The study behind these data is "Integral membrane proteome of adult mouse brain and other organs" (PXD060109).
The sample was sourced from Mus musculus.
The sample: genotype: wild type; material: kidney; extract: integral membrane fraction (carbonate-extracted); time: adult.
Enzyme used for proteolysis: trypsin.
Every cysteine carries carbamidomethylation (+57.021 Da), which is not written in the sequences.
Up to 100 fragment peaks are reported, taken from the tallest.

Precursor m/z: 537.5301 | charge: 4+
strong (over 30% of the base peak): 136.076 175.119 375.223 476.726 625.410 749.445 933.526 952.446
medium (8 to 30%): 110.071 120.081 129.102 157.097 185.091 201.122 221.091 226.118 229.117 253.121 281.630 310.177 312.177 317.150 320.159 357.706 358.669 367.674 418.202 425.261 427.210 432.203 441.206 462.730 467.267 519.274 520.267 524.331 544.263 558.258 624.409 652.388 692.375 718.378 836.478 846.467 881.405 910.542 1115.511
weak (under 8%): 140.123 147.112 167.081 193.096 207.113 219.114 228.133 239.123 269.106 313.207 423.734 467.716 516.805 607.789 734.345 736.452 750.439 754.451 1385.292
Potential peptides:
1. HMVHGATFAYVPSPQVLHR	99%
Precursor mass error: +0.9 ppm; Intensity explained: 71%; Observed mass: 2146.091 Da; Stretches of unproven order: H1-M2, V3-H4
Labelled peaks: 136.076: imm. Y, 476.726: b9 2+, 749.445: y6, 933.526: y8, 375.223: y6 2+, 952.446: b9, 175.119: y1, 441.206: b8 2+, 358.669: b7-H2O 2+, 432.203: b8-H2O 2+, 524.331: y4, 367.674: b7 2+, 120.081: imm. F, 558.258: b10 2+, 157.097: int PS-CO, 836.478: y7, 425.261: y3, 652.388: y5, 110.071: imm. H, 185.091: int PS, 281.630: b5 2+, 253.121: b4 2+, 226.118: int PQ, 467.267: y8 2+, 1115.511: b10, 317.150: b6 2+, 312.177: y2, 320.159: int ATF, 881.405: b8, 607.789: b11 2+, 269.106: b2, 467.716: b9-H2O 2+, 734.345: b7, 219.114: int FA, 516.805: y9 2+, 167.081: int PS-H2O, 228.133: int QV